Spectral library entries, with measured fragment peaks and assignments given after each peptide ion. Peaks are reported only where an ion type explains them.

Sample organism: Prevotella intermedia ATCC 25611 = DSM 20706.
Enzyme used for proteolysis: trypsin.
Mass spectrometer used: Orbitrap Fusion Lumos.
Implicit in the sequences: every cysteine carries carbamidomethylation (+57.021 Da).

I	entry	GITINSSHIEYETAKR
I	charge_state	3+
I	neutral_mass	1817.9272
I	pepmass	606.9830
|ProductMz|Relative intensity|label|
|---:|---:|---:|
|110.07|2.8|imm(H)|
|136.08|1.7|imm(Y)|
|143.12|77.0|a2|
|171.11|22.7|b2|
|175.12|9.9|y1|
|187.14|33.1|internal IT-CO|
|197.13|1.0|internal IT-H2O|
|202.08|2.2|internal NS|
|215.14|9.5|internal IT|
|223.16|1.0|internal HI-CO|
|225.10|1.9|internal SH|
|228.13|2.2|internal IN|
|251.15|1.5|internal HI|
|254.15|10.5|b3-H2O|
|272.16|16.0|b3|
|303.21|1.3|y2|
|312.13|2.0|internal SSH|
|329.18|2.9|internal TIN|
|367.23|3.6|b4-H2O|
|374.25|2.8|y3|
|384.21|1.6|y6++|
|396.70|1.6|b8-H2O++|
|426.17|5.5|internal NSSH|
|467.23|1.2|internal SHIE|
|475.30|9.2|y4|
|505.27|1.3|y8++|
|516.60|1.7|y13+++|
|517.77|1.0|b10-H2O++|
|550.28|2.9|y14+++|
|573.80|14.2|y9++|
|600.98|6.1|precursor-H2O+++|
|604.34|7.6|y5|
|617.32|10.1|y10++|
|651.83|2.1|y11-H2O++|
|660.83|17.7|y11++|
|708.85|8.1|y12-H2O++|
|709.34|17.5|y12-NH3++|
|717.85|100.0|y12++|
|765.39|2.8|y13-H2O++|
|765.89|4.6|y13-NH3++|
|767.41|16.3|y6|
|774.40|39.1|y13++|
|792.40|1.2|b8-H2O|
|815.92|7.9|y14-H2O++|
|816.41|11.2|y14-NH3++|
|824.92|93.4|y14++|
|878.44|2.0|y7-H2O|
|896.45|29.5|y7|
|1009.53|19.3|y8|
|1146.59|7.9|y9|
|1233.62|3.9|y10|
|1320.66|3.0|y11|
|1434.70|3.3|y12|
Chance of being right: 99%

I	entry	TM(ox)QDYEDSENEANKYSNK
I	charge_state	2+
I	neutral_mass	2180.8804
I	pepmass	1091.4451
|ProductMz|Relative intensity|label|
|---:|---:|---:|
|129.10|34.9|y1-H2O|
|136.08|24.8|imm(Y)|
|147.11|25.0|y1|
|185.09|13.9|b2-CH4SO|
|249.09|88.3|b2|
|261.16|37.1|y2|
|313.15|30.6|b3-CH4SO|
|348.19|86.3|y3|
|377.15|23.2|b3|
|391.13|20.3|internal M(ox)QD|
|428.18|17.5|b4-CH4SO|
|474.17|15.2|b4-H2O|
|492.18|50.2|b4|
|511.25|100.0|y4|
|622.33|15.9|y5-NH3|
|627.24|19.0|a5|
|639.35|53.0|y5|
|655.24|15.0|b5|
|753.39|38.0|y6|
|824.43|47.4|y7|
|953.47|39.6|y8|
|958.89|34.9|y16-NH3++|
|967.41|21.2|y16++|
|1059.45|56.3|precursor-CH4SO++|
|1067.51|48.3|y9|
|1283.58|98.1|y11|
|1381.58|48.8|y12-NH3|
|1398.61|92.4|y12|
|1527.66|59.9|y13|
|1690.71|41.9|y14|
|1805.73|27.2|y15|
Chance of being right: 99%

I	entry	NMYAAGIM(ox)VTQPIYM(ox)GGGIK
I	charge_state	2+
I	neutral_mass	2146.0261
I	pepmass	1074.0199
|ProductMz|Relative intensity|label|
|---:|---:|---:|
|129.10|11.0|y1-H2O|
|130.09|8.2|y1-NH3|
|136.08|38.9|imm(Y)|
|147.11|17.7|y1|
|218.10|49.4|a2|
|242.15|10.4|internal AGI|
|246.09|63.2|b2|
|262.09|13.3|internal M(ox)GG|
|318.15|12.1|internal GIM(ox)|
|409.15|80.4|b3|
|431.26|34.6|y5|
|480.19|12.8|b4|
|514.30|12.8|y6-CH4SO|
|578.30|22.9|y6|
|591.22|22.7|b6-NH3|
|677.36|43.1|y7-CH4SO|
|704.31|11.0|b7-NH3|
|721.33|11.5|b7|
|741.36|26.2|y7|
|887.50|100.0|y9-CH4SO|
|951.49|75.4|y9|
|1062.53|18.3|y10-NH3|
|1116.60|29.3|y11-CH4SO|
|1117.61|29.4|y11-CH4SO isotope|
|1180.60|29.8|y11|
|1362.71|38.2|y13-CH4SO|
|1426.70|15.6|y13|
Chance of being right: 99%